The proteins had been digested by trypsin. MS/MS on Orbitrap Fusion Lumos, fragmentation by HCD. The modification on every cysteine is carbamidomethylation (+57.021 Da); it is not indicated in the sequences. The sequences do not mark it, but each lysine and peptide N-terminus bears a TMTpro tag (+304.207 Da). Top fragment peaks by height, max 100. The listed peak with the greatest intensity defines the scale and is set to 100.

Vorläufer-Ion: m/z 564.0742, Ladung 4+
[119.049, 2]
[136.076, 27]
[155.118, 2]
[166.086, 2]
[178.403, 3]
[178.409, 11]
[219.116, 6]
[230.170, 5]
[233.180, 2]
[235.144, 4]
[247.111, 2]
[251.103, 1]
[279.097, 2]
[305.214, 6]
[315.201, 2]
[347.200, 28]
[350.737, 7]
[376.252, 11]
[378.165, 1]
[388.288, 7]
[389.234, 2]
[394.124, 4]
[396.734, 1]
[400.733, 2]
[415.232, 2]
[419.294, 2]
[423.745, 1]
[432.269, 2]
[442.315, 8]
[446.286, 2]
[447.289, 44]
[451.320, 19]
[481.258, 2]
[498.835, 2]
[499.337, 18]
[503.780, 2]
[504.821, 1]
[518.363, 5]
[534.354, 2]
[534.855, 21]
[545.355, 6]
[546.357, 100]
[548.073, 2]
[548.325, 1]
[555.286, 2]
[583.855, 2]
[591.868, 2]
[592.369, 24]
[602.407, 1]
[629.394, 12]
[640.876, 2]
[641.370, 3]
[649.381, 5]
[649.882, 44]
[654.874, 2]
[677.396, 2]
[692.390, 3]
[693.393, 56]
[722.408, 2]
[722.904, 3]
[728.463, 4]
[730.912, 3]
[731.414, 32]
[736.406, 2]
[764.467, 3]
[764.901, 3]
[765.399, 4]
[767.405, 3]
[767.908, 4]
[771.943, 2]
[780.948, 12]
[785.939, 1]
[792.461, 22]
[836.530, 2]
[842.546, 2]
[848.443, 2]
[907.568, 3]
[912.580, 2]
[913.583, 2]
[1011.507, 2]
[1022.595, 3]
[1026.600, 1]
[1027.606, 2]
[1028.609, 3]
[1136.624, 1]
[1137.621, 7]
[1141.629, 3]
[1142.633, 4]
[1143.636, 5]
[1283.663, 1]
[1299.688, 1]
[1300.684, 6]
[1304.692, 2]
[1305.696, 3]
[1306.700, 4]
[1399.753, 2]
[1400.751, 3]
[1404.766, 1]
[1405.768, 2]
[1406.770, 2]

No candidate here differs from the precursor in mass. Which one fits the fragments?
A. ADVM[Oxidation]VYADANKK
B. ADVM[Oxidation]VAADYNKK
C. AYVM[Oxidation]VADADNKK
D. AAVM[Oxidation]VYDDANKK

D

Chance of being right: 99%
Ion assignments:
451.320 → y1+
442.315 → y2++
499.337 → y3++
534.855 → y4++
592.369 → y5++
649.882 → y6++
731.414 → y7++
780.948 → y8++
376.252 → b1+
447.289 → b2+
546.357 → b3+
693.393 → b4+
792.461 → b5+
583.855 → y5-NH3++
640.876 → y6-H2O++
641.370 → y6-NH3++
722.408 → y7-H2O++
722.904 → y7-NH3++
771.943 → y8-H2O++
629.394 → b4-CH4SO+
728.463 → b5-CH4SO+
419.294 → a2+
518.363 → a3+
764.467 → a5+
548.073 → prec-CH4SO++++
219.116 → int. VM[Oxidation]-CO
247.111 → int. VM[Oxidation]
251.103 → int. YD-CO
279.097 → int. YD
378.165 → int. VYD
394.124 → int. YDD
136.076 → imm. Y
305.214 → tag ion
548.325 → prec-CH4SO++++ iso1